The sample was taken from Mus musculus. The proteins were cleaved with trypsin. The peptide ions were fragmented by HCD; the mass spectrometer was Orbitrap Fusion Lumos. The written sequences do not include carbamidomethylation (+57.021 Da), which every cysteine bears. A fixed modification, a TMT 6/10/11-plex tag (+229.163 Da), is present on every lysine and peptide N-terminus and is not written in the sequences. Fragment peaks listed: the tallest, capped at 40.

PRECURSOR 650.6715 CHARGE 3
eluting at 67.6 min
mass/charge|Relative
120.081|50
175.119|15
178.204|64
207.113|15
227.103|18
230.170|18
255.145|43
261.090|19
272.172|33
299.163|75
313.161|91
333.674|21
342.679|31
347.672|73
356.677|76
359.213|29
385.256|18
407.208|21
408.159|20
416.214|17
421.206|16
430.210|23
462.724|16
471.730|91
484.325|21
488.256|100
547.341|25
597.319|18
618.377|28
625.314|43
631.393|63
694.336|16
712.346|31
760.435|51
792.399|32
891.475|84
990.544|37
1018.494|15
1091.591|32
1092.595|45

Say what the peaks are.
y1 +R	175.119
y2 +P	272.172
y3 +L	385.256
y4 +V	484.325
y5 +F	631.393
y6 +E	760.435
y7 +M	891.475
y8 +V	990.544
y9 +T	1091.591
b1 +E	359.213
b2 +E	488.256
b3 +H	625.314
b3++	313.161
b4 +S	712.346
b4++	356.677
b5++ +F	430.210
y2-NH3	255.145
b4-H2O	694.336
b4-H2O++	347.672
b5-H2O++	421.206
b6-H2O++	471.730
a3	597.319
internal-ME	261.090
internal-MEF	408.159
imm F	120.081
tag ion	230.170

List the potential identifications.
EEHSFTVMEFVLPR (almost certain)

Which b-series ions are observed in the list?
b1, b2, b3, b4 and b5.

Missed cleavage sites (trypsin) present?
No missed sites.

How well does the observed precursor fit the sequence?
The error is +0.4 ppm relative to the theoretical m/z of 650.6713.

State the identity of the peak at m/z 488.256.
Assignment for m/z 488.256: b2, i.e. the first 2 residues (EE), charge 1+.